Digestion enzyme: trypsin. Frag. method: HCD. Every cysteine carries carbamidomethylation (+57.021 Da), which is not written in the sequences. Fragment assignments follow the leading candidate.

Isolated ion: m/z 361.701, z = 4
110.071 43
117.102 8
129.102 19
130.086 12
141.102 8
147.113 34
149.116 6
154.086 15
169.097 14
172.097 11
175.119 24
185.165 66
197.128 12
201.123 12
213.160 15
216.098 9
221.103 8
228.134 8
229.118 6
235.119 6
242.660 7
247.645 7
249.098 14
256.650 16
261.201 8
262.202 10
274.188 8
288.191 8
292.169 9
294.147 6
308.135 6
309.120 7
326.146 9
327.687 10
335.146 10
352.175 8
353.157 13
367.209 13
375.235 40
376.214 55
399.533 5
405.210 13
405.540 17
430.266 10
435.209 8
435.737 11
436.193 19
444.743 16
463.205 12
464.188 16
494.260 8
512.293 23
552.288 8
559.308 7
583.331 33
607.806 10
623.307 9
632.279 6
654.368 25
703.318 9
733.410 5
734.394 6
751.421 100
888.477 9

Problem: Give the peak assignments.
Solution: {"imm. H": 110.07, "PA-CO internal": 141.10, "PA internal": 169.10, "y1": 175.12, "a2": 185.17, "TV internal": 201.12, "b2": 213.16, "QS internal": 216.10, "VQ internal": 228.13, "HP internal": 235.12, "y4-H2O 2+": 247.65, "y4 2+": 256.65, "y2": 274.19, "y5 2+": 292.17, "y6 2+": 327.69, "SQH-H2O internal": 335.15, "SQH internal": 353.16, "y7-H2O 2+": 367.21, "y3": 375.24, "y7 2+": 376.21, "y8-H2O 2+": 435.74, "y8 2+": 444.74, "y4": 512.29, "y10 2+": 552.29, "y5": 583.33, "y11-NH3 2+": 607.81, "y6": 654.37, "y7-H2O": 733.41, "y7-NH3": 734.39, "y7": 751.42, "y8": 888.48}

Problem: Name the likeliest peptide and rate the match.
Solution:
1. LVQSQHPAAHTVR: almost certain, 99%

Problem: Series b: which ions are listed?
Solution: b2.

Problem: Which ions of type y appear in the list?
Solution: y1, y2, y3, y4, y5, y6, y7, y8 and y10.

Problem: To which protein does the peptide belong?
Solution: Spectrin beta chain, non-erythrocytic 5 (SPTBN5, Q9NRC6), residues 1274 to 1286.